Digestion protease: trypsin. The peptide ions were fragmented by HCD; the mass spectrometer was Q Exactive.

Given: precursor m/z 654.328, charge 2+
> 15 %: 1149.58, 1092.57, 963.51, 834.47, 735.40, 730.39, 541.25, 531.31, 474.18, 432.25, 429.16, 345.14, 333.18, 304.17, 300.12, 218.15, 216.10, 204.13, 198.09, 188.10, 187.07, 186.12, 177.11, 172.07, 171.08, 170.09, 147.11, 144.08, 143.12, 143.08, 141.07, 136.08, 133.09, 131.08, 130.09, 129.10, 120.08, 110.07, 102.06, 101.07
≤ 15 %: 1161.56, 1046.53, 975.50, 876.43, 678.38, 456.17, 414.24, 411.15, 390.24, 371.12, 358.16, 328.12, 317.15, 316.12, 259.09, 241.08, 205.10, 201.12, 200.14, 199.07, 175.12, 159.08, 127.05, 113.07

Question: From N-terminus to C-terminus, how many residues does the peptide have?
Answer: The peptide has 12 residues.

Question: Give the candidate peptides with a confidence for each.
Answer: (+57.02)-TGEEVGFVVDAK (90%)

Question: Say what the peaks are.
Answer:
102.06,immonium E
120.08,immonium F
129.10,y1-H2O
130.09,y1-NH3
131.08,a1
147.11,y1
159.08,b1
187.07,int. GE
188.10,a2
198.09,b2-H2O
200.14,y2-H2O
201.12,y2-NH3
205.10,int. GF
216.10,b2
218.15,y2
241.08,int. EE-H2O
259.09,int. EE
304.17,int. VGF
316.12,int. GEE
317.15,a3
333.18,y3
345.14,b3
358.16,int. EEV
414.24,y4-H2O
432.25,y4
456.17,b4-H2O
474.18,b4
531.31,y5
678.38,y6
735.40,y7
834.47,y8
963.51,y9
1092.57,y10
1149.58,y11

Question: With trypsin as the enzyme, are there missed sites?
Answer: No.